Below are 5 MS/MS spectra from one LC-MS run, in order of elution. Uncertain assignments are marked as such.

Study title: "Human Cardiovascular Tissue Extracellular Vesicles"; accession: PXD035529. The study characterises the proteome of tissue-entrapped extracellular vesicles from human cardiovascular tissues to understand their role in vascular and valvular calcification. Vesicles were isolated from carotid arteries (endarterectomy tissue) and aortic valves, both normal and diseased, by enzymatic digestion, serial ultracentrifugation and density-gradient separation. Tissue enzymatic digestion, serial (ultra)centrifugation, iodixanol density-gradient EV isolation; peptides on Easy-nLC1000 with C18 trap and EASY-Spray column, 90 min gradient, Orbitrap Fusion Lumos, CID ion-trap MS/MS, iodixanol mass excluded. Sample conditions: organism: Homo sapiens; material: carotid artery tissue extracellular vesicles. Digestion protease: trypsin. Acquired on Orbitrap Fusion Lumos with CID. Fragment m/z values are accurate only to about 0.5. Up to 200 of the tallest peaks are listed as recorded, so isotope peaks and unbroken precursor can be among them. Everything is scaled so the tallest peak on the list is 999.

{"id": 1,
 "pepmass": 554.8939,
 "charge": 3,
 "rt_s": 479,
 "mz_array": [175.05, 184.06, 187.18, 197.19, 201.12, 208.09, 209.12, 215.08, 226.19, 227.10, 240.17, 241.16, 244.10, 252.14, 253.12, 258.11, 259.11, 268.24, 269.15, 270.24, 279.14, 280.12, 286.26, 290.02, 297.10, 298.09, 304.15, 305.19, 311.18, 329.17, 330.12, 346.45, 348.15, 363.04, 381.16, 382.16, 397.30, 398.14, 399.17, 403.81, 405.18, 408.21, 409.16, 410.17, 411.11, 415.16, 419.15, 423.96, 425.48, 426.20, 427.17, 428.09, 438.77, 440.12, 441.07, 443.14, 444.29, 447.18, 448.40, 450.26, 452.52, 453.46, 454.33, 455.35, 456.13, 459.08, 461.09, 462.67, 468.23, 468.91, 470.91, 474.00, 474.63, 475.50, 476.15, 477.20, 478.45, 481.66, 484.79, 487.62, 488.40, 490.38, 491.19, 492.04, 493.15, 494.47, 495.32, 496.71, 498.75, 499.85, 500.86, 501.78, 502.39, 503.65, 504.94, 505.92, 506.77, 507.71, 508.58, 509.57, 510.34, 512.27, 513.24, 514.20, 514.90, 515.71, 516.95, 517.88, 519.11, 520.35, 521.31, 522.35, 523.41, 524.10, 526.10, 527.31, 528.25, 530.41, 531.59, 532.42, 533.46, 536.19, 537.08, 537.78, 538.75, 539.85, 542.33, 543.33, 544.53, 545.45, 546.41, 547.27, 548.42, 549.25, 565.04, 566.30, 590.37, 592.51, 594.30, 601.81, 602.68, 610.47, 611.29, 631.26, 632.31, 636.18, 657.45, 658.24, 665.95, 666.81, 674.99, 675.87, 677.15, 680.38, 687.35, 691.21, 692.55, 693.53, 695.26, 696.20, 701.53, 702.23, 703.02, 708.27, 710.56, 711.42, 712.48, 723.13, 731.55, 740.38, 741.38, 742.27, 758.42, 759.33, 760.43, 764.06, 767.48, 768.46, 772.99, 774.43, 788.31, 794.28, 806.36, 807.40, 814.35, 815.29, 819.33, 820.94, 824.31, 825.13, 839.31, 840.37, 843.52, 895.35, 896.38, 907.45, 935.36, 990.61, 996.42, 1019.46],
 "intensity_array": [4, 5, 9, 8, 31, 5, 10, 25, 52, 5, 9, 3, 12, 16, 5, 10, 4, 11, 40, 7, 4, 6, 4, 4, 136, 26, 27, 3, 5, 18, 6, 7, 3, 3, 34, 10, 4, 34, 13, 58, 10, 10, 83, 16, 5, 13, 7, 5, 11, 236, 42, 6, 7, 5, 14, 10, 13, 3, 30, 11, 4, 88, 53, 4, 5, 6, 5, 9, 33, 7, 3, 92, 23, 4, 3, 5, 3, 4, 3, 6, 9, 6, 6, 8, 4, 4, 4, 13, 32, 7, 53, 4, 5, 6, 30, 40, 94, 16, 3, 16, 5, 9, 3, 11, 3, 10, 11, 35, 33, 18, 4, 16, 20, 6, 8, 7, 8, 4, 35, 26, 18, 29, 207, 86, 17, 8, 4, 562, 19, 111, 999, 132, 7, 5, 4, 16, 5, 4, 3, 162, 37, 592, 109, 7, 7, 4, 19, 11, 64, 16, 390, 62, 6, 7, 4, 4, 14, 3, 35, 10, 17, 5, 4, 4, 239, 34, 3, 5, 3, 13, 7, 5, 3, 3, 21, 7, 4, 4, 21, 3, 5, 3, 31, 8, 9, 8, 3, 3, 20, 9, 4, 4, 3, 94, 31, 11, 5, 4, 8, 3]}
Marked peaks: 546.41 (y9^2), 610.47 (y10^2), 674.99 (y11^2), 710.56 (y12^2), 426.20 (b4-H2O), 297.10 (b3-H2O), 474.00 (y12^3), 453.46 (y7^2), 403.81 (y6^2), 517.88 (y8^2), 381.16 (y3-H2O), 806.36 (y6), 382.16 (y3-H2O+i), 807.40 (y6+i)
Top candidate: ENAEQGEVDM(+31.99)ESHR - 85%
PTMs: dioxidation on M10; Molecular formula: C63H99N21O30S; Error: +0.7 ppm; Residues the ladder does not order: E1-N2, D9-R14

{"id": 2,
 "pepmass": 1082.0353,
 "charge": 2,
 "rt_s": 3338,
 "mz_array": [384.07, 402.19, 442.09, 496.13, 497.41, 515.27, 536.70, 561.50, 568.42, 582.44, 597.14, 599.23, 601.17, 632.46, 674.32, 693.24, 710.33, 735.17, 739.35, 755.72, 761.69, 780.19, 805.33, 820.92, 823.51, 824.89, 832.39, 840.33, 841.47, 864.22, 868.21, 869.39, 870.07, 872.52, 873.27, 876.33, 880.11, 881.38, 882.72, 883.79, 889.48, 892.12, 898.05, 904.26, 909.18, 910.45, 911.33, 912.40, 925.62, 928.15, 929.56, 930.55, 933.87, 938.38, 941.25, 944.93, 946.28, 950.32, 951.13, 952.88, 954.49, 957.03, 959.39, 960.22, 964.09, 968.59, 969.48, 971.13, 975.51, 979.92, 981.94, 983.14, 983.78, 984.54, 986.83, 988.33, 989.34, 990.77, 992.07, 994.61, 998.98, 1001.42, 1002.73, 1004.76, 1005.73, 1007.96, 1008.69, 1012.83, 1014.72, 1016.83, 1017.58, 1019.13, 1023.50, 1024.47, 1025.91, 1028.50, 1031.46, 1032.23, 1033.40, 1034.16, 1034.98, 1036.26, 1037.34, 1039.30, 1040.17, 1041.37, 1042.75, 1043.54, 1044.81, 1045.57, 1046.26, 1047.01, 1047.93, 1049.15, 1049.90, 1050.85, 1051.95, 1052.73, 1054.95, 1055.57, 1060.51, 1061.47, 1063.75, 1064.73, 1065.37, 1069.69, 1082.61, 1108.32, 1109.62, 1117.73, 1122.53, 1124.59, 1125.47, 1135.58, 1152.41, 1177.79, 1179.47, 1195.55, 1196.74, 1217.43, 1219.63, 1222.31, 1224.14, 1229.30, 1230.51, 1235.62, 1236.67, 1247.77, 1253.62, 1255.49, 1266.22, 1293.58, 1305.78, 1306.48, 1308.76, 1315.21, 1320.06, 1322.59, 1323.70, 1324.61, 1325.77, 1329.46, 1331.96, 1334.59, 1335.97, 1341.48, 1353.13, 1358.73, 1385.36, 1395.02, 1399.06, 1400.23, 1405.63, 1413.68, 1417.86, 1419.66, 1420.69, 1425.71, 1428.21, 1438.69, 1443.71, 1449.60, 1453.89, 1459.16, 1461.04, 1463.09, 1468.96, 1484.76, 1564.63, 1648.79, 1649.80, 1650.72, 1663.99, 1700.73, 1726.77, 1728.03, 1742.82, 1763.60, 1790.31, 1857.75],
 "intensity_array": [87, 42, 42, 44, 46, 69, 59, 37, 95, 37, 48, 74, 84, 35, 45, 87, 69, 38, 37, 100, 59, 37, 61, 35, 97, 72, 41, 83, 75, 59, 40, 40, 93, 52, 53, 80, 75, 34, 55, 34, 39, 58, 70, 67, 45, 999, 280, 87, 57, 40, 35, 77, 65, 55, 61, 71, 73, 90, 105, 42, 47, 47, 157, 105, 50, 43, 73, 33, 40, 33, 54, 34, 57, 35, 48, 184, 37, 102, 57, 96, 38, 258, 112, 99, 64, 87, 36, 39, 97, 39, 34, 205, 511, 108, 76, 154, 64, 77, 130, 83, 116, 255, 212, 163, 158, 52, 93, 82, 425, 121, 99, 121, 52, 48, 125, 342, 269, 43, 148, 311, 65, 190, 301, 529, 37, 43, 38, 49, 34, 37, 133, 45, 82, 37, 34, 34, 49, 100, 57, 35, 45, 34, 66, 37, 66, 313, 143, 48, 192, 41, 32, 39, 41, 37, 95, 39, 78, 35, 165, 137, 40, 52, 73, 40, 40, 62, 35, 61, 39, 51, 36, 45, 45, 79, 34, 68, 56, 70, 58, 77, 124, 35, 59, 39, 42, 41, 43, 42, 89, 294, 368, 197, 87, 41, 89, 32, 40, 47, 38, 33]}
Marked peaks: 910.45 (y8), 1023.50 (y9), 1649.80 (y15+i), 1235.62 (b12-H2O), 1648.79 (y15), 911.33 (y8+i), 1253.62 (b12), 1323.70 (y12), 1236.67 (b12-H2O+i), 1324.61 (y12+i), 1122.53 (b11-H2O), 1024.47 (y9+i), 1195.55 (y11), 823.51 (y7 or b8-NH3), 1726.77 (b16-H2O), 693.24 (y6-NH3), 840.33 (b8), 1438.69 (y13), 710.33 (y6), 515.27 (b5), 805.33 (y7-H2O), 1196.74 (y11+i), 1124.59 (y10), 402.19 (y4-NH3)
Top candidate: LGTDQPLDQATISLQM(+31.99)GTNK - 85%
PTMs: dioxidation on M16; Molecular formula: C89H151N25O35S; Error: +1.6 ppm; Residues the ladder does not order: L1-Q5, P6-L7, S13-L14, Q15-K20

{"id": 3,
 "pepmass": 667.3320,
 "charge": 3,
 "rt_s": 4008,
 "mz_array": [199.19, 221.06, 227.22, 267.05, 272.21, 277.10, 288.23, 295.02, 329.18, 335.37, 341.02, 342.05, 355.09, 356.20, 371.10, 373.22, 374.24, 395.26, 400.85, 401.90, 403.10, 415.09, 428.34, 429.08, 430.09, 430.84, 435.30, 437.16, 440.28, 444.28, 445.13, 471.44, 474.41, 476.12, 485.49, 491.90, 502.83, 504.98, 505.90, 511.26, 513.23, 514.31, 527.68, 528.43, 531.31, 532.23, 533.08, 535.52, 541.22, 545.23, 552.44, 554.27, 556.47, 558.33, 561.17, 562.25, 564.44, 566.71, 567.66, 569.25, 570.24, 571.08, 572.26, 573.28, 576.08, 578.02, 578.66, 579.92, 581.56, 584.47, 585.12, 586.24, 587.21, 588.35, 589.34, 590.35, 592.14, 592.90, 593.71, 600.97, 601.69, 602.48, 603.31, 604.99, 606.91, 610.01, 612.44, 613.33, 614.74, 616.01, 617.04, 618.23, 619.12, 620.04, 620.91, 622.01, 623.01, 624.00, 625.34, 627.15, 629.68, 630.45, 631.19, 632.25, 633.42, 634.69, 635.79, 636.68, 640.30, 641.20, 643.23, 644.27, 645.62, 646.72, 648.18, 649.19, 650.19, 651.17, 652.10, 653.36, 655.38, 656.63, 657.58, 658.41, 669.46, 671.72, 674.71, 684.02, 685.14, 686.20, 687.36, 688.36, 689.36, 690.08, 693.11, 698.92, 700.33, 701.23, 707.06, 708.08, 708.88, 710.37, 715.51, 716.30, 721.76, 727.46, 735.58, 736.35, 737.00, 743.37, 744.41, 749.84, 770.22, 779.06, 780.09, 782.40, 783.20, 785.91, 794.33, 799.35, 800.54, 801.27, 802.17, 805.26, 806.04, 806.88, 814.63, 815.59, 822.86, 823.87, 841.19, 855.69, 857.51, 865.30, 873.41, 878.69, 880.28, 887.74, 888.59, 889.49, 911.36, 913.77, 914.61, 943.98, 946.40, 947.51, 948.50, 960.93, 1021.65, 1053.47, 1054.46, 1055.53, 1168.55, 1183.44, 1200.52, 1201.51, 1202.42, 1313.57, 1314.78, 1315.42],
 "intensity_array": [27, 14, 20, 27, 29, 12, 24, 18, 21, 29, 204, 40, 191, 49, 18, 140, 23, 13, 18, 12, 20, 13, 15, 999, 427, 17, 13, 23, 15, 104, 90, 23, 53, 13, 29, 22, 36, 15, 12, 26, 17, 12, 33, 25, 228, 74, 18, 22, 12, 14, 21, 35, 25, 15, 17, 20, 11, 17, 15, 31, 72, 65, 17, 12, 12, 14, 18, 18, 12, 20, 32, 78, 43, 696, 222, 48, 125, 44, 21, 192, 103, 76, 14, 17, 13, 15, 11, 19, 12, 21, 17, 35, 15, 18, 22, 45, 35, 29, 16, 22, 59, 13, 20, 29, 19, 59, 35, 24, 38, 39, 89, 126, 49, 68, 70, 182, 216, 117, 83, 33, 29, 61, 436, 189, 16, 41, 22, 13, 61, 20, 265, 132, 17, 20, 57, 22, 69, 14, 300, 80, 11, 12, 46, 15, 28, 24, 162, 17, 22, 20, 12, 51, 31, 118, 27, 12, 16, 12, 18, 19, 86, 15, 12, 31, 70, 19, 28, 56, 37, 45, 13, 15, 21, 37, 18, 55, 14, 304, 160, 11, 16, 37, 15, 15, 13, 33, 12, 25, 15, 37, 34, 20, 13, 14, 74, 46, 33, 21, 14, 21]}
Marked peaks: none made
Top candidate: unknown

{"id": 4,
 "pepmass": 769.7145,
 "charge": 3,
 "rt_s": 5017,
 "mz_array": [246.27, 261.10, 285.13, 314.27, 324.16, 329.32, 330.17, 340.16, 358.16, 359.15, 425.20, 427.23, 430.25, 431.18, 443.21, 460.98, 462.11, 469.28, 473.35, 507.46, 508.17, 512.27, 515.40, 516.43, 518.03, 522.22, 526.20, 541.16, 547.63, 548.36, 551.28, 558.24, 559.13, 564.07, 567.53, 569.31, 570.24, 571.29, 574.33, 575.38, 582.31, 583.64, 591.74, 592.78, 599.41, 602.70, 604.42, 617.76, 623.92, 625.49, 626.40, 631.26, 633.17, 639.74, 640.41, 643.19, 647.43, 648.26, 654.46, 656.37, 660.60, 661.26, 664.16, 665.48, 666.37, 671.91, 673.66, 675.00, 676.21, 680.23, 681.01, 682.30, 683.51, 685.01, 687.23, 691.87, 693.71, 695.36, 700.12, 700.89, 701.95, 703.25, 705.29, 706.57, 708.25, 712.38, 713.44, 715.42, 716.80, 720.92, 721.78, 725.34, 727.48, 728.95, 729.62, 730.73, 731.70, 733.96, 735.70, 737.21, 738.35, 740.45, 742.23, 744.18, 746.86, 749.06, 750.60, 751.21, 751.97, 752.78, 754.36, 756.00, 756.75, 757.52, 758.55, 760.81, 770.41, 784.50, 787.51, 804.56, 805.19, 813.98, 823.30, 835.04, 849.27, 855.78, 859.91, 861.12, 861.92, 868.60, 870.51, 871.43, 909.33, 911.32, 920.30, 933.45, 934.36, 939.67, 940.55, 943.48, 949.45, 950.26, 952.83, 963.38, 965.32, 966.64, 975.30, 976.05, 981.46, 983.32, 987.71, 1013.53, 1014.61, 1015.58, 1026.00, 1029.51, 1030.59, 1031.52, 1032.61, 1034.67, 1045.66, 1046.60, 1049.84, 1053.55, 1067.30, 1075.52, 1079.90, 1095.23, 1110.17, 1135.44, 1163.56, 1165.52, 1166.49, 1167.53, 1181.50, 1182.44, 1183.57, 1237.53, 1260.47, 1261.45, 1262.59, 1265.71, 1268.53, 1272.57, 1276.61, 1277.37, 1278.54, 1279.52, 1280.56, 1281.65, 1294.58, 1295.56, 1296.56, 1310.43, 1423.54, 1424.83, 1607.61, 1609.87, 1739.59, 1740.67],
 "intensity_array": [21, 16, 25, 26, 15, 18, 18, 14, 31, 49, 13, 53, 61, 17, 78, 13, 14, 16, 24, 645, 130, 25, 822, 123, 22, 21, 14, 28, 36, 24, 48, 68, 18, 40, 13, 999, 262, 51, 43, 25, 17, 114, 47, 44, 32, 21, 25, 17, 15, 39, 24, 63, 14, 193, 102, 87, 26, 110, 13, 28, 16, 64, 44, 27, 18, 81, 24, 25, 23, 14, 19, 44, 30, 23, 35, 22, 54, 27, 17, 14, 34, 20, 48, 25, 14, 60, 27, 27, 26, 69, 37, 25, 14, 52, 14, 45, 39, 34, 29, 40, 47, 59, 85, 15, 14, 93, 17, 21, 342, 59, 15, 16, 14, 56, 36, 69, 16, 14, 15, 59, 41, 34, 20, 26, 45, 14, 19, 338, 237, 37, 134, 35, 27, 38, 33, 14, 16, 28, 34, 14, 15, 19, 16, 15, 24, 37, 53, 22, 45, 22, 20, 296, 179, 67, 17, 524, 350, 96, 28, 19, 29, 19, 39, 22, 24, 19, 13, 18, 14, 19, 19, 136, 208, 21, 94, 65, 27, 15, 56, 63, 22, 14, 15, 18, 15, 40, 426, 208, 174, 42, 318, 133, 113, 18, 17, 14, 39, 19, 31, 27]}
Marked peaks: 569.31 (y5), 507.46 (y9^2), 861.12 (b17-H2O^2), 1294.58 (b13), 1013.53 (y9), 570.24 (y5+i), 1014.61 (y9+i), 1295.56 (b13+i), 648.26 (b13^2), 1181.50 (b12), 558.24 (b7), 1182.44 (b12+i), 430.25 (b5), 359.15 (b4), 981.46 (b10), 682.30 (y6), 599.41 (y11^2), 246.27 (y2), 559.13 (b7+i), 431.18 (b5+i)
Top candidate: GTEAAGAM(+31.99)FLEAIPM(+15.99)SIPPEVK - 85%
PTMs: dioxidation on M8 and oxidation on M15; Molecular formula: C101H163N23O34S2; Error: +1.8 ppm; Residues the ladder does not order: G1-A4, G6-A7, M8-L10, P14-S16, P18-E20, V21-K22

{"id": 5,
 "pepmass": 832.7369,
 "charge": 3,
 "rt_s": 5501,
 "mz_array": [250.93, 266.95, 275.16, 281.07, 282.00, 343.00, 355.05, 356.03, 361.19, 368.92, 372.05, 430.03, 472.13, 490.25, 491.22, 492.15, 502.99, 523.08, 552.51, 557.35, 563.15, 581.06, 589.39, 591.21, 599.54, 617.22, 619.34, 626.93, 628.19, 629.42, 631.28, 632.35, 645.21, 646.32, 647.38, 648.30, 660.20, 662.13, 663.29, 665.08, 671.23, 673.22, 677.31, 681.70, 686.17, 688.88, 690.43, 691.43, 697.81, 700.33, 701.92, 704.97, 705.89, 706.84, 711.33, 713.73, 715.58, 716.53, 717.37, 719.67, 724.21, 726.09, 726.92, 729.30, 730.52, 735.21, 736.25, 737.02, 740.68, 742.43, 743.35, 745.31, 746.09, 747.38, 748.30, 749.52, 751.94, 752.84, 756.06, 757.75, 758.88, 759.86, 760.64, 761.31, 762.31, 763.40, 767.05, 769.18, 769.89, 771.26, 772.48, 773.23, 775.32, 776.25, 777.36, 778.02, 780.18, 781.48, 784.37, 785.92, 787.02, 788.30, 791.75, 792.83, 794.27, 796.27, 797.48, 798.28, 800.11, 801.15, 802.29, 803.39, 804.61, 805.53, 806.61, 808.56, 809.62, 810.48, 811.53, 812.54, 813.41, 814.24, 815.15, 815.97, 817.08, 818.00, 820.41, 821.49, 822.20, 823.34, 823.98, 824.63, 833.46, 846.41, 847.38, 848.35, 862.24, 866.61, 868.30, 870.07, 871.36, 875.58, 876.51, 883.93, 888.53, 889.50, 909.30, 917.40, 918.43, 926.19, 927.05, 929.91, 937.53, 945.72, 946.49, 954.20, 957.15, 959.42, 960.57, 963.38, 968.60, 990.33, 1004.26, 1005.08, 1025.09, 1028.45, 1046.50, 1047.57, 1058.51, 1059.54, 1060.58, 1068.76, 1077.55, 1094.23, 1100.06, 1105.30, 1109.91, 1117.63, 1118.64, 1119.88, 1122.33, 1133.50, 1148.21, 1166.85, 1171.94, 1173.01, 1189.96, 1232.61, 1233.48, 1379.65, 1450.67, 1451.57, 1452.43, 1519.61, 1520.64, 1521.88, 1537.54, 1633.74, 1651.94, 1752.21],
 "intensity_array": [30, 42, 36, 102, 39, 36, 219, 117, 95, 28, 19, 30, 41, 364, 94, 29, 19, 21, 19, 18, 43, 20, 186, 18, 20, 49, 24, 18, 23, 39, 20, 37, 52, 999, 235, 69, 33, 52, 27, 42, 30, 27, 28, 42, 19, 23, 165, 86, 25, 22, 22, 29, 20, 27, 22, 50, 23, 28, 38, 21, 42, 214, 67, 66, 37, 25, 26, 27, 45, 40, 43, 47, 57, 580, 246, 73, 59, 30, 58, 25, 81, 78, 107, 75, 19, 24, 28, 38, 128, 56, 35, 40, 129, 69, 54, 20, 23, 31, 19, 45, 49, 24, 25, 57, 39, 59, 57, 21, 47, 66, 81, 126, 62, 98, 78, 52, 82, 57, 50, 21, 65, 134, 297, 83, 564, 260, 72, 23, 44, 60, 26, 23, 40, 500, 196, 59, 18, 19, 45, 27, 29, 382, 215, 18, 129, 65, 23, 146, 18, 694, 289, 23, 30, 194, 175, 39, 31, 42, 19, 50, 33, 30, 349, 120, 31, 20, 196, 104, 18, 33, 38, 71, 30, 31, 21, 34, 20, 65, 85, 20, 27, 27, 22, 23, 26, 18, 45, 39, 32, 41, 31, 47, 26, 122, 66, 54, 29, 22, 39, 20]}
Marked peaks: 646.32 (y6), 926.19 (b17^2), 747.38 (y7), 817.08 (b15-H2O^2), 846.41 (y8), 875.58 (b16^2), 490.25 (y4), 1004.26 (b19^2), 748.30 (y7+i), 647.38 (y6+i), 726.09 (b13^2), 847.38 (y8+i), 1046.50 (y10), 945.72 (b18-H2O^2), 589.39 (y5), 775.32 (b7), 888.53 (b8), 1519.61 (b14-H2O), 760.64 (b14-H2O^2), 1047.57 (y10+i), 361.19 (y3), 491.22 (y4+i), 1118.64 (b10), 776.25 (b7+i), 1117.63 (y11), 889.50 (b8+i), 959.42 (y9), 1379.65 (b12), 1232.61 (b11), 1233.48 (b11+i), 1450.67 (b13), 960.57 (y9+i)
Top candidate: QAADM(+31.99)ILLDDNFASIVTGVEEGR - 85%
PTMs: dioxidation on M5; Molecular formula: C105H170N28O40S; Error: +1.6 ppm; Residues the ladder does not order: Q1-L7, E21-R23